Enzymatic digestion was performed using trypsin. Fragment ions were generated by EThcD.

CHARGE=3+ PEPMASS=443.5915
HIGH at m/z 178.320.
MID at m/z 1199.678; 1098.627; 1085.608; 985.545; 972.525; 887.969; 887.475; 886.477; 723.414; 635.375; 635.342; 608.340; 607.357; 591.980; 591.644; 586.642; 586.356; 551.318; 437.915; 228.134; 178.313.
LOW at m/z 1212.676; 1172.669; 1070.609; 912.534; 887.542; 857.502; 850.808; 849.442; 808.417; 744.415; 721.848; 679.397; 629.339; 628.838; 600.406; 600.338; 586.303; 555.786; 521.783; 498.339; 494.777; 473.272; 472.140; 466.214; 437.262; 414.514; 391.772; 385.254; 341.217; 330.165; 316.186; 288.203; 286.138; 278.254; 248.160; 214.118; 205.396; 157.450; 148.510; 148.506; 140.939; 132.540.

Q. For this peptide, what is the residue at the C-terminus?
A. It is lysine (K).

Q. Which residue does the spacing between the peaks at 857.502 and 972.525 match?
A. The separation is 115.023, consistent with aspartate (D) at residue mass 115.027.

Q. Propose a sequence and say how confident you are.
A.
  LNLDLHYVITK (99%)

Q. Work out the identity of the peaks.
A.
551.318 y9++
437.915 p-NH3+++
1199.678 c10
723.414 c6
607.357 z5
1098.627 c9
228.134 b2
887.475 c7 iso1
1085.608 z9
886.477 c7
586.356 c5
608.340 y10++
972.525 z8
985.545 c8
437.262 y7++
744.415 z6
341.217 b3
600.338 c10++
473.272 c4
494.777 y8++
248.160 y2
857.502 z7